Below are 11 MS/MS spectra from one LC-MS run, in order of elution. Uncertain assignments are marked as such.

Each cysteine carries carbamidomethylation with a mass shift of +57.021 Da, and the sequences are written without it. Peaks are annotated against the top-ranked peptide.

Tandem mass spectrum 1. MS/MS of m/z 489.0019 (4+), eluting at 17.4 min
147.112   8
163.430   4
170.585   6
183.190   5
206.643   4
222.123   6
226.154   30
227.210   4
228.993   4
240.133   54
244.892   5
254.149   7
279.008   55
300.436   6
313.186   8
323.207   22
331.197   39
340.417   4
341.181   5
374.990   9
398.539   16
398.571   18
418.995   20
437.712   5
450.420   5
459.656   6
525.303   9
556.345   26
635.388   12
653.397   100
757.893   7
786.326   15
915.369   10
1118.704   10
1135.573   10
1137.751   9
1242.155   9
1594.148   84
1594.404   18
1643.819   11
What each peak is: 147.11 -> y1, 331.20 -> y3, 556.35 -> y5, 653.40 -> y6, 313.19 -> y3-H2O, 635.39 -> y6-H2O, 240.13 -> b2-H2O, 323.21 -> internal KPP, 341.18 -> internal PKD
Peptide: EKPKDSNEDEKPPKPSK
Match probability: 90%
Other candidates: n/a

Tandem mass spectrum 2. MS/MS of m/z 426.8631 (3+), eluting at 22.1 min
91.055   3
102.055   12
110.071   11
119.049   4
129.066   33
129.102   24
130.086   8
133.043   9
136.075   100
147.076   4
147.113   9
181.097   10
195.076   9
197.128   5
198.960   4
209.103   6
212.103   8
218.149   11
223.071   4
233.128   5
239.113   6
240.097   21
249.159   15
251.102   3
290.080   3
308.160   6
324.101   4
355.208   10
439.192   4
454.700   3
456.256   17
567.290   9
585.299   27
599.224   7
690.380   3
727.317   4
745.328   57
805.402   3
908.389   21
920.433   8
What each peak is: 147.11 -> y1, 218.15 -> y2, 355.21 -> y3, 456.26 -> y4, 585.30 -> y5, 745.33 -> y6, 908.39 -> y7, 454.70 -> y7++, 129.10 -> y1-H2O, 130.09 -> y1-NH3, 567.29 -> y5-H2O, 727.32 -> y6-H2O, 240.10 -> b2-H2O, 102.06 -> a1, 209.10 -> internal HA, 239.11 -> internal TH, 290.08 -> internal CE, 324.10 -> internal YC, 439.19 -> internal ETHA, 110.07 -> imm H, 133.04 -> imm C(cam), 136.08 -> imm Y
Peptide: EQLYCETHAK
Match probability: 99%
Other candidates: n/a

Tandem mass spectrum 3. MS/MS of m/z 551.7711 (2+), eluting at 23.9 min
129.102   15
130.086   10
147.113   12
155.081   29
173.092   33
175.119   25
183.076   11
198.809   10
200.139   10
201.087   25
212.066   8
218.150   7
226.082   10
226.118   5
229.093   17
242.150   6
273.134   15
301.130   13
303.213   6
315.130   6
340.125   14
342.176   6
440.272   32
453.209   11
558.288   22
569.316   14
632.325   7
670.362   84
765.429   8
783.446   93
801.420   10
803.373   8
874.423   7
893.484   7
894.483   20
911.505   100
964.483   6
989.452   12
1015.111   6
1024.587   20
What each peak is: 147.11 -> y1, 632.33 -> y5, 874.42 -> y7, 989.45 -> y8, 129.10 -> y1-H2O, 130.09 -> y1-NH3, 453.21 -> b4-H2O
Peptide: LDNQIENEK
Match probability: 90%
Other candidates: n/a
Looks chimeric with: EAAENNLQITEHKR [z=3] - 175.12 -> y1, 201.09 -> b2, 303.21 -> y2, 440.27 -> y3, 569.32 -> y4, 670.36 -> y5, 783.45 -> y6, 911.51 -> y7, 1024.59 -> y8

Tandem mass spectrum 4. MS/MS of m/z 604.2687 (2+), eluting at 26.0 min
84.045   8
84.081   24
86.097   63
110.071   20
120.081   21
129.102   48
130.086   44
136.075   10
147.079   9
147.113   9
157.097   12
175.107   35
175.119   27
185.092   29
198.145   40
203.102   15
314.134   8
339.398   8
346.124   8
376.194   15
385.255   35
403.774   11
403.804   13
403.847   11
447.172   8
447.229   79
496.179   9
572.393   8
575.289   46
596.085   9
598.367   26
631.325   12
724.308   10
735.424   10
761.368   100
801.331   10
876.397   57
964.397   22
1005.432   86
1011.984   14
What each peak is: 175.12 -> y1, 376.19 -> y3, 447.23 -> y4, 575.29 -> y5, 761.37 -> y6, 876.40 -> y7, 1005.43 -> y8, 203.10 -> b2, 447.17 -> b4, 185.09 -> b2-H2O, 314.13 -> b3-H2O, 175.11 -> a2, 346.12 -> internal TED, 84.05 -> imm E-H2O
Peptide: TTEDWQASNR
Match probability: 99%
Other candidates: n/a

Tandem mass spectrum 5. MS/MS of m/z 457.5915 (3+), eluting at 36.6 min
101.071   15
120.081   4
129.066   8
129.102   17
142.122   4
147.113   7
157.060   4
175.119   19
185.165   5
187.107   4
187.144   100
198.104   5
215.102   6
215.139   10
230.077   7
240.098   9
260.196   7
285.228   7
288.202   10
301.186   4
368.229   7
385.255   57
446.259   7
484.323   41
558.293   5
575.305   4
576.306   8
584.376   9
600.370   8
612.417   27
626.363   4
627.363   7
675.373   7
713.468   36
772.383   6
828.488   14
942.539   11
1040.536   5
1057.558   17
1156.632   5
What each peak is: 175.12 -> y1, 288.20 -> y2, 385.26 -> y3, 484.32 -> y4, 612.42 -> y5, 713.47 -> y6, 828.49 -> y7, 942.54 -> y8, 1057.56 -> y9, 1156.63 -> y10, 215.14 -> b2, 368.23 -> y3-NH3, 1040.54 -> y9-NH3, 187.14 -> a2, 187.11 -> internal VD-CO, 215.10 -> internal VD, 230.08 -> internal DN
Peptide: TLVDNDTKVPLR
Match probability: 99%
Other candidates: n/a

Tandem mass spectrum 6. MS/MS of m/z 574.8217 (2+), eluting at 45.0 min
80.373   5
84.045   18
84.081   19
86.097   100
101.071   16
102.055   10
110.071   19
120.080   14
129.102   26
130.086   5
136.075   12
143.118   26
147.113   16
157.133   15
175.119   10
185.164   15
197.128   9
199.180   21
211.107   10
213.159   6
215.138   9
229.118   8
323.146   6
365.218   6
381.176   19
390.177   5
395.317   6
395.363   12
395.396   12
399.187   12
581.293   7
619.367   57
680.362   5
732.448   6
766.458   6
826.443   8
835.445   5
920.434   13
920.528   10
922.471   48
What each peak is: 175.12 -> y1, 619.37 -> y5, 732.45 -> y6, 920.53 -> y8, 229.12 -> b2, 211.11 -> b2-H2O, 399.19 -> b4-H2O, 102.06 -> a1, 86.10 -> imm L/I, 110.07 -> imm H
Peptide: (ac)-SVSTIPPHLR
Match probability: 90%
Other candidates: n/a

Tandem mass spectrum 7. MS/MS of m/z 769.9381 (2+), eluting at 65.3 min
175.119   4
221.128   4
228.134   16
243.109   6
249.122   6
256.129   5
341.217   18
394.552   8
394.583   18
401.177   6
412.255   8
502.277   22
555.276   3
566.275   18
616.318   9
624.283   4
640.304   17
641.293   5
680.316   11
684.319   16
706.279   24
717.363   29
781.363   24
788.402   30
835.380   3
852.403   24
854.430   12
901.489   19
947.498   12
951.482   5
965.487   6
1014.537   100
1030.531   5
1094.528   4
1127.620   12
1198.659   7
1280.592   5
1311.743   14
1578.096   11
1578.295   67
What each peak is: 175.12 -> y1, 1014.54 -> y9, 1127.62 -> y10, 1198.66 -> y11, 1311.74 -> y12, 228.13 -> b2, 341.22 -> b3, 412.26 -> b4
Peptide: VQIAIPAQGMIELR
Match probability: 90%
Other candidates: n/a
Looks chimeric with: ASNQASVPGTIGEELATNPFM(ox)R [z=3] - 401.18 -> b4, 566.28 -> y4, 680.32 -> y5, 781.36 -> y6, 852.40 -> y7, 965.49 -> y8, 1094.53 -> y9, 1280.59 -> y11

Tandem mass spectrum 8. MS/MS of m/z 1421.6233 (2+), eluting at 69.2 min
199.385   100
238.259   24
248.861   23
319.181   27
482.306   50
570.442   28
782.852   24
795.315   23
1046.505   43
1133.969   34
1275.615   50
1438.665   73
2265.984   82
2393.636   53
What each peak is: 482.31 -> y4, 1046.51 -> y10, 1275.62 -> y12, 1438.67 -> y13
Peptide: VDDLNYGWDYYYTQSDTSSSPPIR
Match probability: 60%
Other candidates: n/a

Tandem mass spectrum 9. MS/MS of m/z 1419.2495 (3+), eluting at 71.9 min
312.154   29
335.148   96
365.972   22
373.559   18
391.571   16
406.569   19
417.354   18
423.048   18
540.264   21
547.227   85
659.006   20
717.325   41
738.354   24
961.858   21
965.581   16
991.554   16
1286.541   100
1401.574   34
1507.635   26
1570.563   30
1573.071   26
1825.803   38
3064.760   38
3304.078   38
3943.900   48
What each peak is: 335.15 -> y2, 547.23 -> y4, 717.33 -> y6, 1286.54 -> y12, 1401.57 -> y13, 1825.80 -> y17, 312.15 -> internal PDV, 540.26 -> internal PDVLD
Peptide: TQDSDM(ox)DGLLNHVDEDDDNDGIPDVLDPDANGDGIPDCR
Match probability: 60%
Other candidates: n/a

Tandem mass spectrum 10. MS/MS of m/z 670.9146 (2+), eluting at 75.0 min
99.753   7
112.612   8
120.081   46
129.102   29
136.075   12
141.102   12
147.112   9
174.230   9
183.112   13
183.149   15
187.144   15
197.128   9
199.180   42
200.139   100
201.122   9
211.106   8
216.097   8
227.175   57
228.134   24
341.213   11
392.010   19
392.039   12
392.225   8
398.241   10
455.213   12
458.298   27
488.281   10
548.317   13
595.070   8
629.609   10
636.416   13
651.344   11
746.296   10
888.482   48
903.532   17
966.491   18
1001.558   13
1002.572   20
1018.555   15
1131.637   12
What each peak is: 147.11 -> y1, 458.30 -> y4, 888.48 -> y8, 1001.56 -> y9, 227.18 -> b2, 129.10 -> y1-H2O, 199.18 -> a2
Peptide: LILIGLMEPTIK
Match probability: 90%
Other candidates: n/a

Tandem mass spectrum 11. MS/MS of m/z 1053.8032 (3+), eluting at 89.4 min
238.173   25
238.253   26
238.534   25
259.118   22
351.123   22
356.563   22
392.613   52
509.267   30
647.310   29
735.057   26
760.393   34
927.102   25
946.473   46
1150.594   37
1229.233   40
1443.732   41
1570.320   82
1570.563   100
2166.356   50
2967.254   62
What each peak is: 647.31 -> y5, 760.39 -> y6, 946.47 -> y7, 2967.25 -> b25-H2O
Peptide: LIESQDFFQLMADCDDADVWLTDQQR
Match probability: 60%
Other candidates: n/a

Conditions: The sample material stems from Schistosoma mansoni. Sample conditions: material: esophageal fragment of adult worm; time: adult, 45 days after mouse infection. The protein sample was treated with trypsin for digestion. Spectra from Q Exactive HF.